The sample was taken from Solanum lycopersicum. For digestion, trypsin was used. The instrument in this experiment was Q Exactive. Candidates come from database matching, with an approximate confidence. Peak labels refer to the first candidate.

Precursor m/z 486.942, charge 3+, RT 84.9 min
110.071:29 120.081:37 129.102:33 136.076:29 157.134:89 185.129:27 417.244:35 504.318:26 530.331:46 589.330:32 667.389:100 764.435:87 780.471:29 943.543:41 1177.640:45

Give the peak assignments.
H immonium 110.071
F immonium 120.081
Y immonium 136.076
a2 157.134
b2 185.129
y3 417.244
y4 530.331
y9 2+ 589.330
y5 667.389
y6 780.471
y7 943.543
y9 1177.640

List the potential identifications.
LAPSFYLHLIER (99%)

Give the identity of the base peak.
The signal at m/z 667.389 corresponds to y5, namely the last 5 residues (HLIER), charge 1+.